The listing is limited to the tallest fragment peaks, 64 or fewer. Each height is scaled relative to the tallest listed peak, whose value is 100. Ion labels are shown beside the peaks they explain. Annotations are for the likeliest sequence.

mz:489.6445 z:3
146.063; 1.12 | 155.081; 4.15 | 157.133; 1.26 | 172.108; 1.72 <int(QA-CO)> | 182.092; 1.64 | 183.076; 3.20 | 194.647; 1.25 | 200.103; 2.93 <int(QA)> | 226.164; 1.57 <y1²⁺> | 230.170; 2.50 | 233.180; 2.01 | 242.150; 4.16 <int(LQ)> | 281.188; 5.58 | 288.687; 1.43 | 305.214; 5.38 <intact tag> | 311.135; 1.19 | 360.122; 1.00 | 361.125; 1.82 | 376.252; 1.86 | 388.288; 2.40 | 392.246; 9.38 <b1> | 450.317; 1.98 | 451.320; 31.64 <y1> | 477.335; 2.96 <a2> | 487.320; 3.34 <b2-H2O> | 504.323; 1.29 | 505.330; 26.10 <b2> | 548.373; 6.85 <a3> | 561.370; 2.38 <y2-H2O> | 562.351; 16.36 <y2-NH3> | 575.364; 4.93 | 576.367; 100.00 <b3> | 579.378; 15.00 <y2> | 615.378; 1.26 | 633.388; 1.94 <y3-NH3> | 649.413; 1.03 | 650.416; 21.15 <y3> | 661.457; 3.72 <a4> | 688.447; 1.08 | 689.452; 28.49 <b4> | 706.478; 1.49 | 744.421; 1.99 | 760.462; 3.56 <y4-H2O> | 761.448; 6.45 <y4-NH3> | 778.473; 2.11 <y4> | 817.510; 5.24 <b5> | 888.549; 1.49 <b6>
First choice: (+304.21)-SLALQAQK(+304.21)
Probability correct: 0.99
Could also be: none
Calculated monoisotopic mass: 1465.9114 Da | Bonds covered: 7 of 7 | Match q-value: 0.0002 | Source protein: TNF alpha induced protein 8 like 3 (Tnfaip8l3, F1LX20) | Position in protein: 53-60 | Observed mass: 1465.912 Da | Residues the ladder does not order: none

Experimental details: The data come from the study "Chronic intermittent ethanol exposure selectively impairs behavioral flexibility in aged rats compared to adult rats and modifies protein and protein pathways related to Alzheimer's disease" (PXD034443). The origin of the sample is Rattus norvegicus. enzyme=trypsin. Instrument | Q Exactive HF.